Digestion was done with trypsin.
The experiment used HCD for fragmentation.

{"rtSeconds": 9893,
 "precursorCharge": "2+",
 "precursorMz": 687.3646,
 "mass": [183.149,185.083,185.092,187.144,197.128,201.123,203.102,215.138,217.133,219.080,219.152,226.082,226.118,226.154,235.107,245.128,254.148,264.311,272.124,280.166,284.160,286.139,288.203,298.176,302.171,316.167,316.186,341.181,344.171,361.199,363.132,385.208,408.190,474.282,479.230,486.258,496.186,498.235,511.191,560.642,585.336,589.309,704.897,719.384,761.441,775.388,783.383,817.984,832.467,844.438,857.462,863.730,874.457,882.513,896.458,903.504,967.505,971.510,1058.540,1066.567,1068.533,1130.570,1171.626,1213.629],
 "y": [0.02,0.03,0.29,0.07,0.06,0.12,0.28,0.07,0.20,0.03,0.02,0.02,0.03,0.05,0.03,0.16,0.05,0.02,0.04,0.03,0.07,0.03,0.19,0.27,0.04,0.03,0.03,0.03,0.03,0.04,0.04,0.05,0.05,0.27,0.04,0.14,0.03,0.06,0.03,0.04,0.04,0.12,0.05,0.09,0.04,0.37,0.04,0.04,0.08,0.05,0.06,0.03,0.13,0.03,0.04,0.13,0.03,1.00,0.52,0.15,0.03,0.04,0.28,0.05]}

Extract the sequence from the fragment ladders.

The 2+ precursor ion, m/z 687.3646, has neutral mass 1372.715 Da.

y series, reading in from the C-terminus, initial value water plus a proton (19.018):
y2 361.199: +342.181 = maybe R + W; order not shown
y3 474.282: +113.083 = L/I
y4 589.309: +115.027 = D
y5 775.388: +186.079 = W
y6 874.457: +99.069 = V
y7 971.510: +97.053 = P
y8 1058.540: +87.030 = S
y9 1171.626: +113.086 = L/I
Subtracting the last y ion from MH+: 202.10 = maybe A + M, or C + V, or T + T; order not shown

b series, read from the N-terminus, beginning at a proton (1.007):
b2 203.102: +202.095 = maybe A + M, or C + V, or T + T; order not shown
b3 316.186: +113.084 = L/I

Reading, N- to C-terminus: [gap 202.095]LSPVWDL[gap 342.181] (unresolved stretches are given as masses). L = Leu or Ile.

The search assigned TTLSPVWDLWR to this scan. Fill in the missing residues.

202.095 Da is TT, whose residues add up to 202.095.
342.181 Da is WR, whose residues add up to 342.180.
Peptide mass: 1372.714 Da (calculated).

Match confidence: 0.99
Marked peaks: 185.09 = b2-H2O, 187.14 = int TL-CO, 197.13 = int PV, 201.12 = int LS, 203.10 = b2, 215.14 = int TL, 284.16 = int SPV, 298.18 = b3-H2O, 302.17 = int TLS, 316.19 = b3, 344.17 = y2-NH3, 361.20 = y2, 385.21 = b4-H2O, 474.28 = y3, 486.26 = y7²⁺, 498.24 = int PVWD, 589.31 = y4, 775.39 = y5, 874.46 = y6, 971.51 = y7, 1058.54 = y8, 1171.63 = y9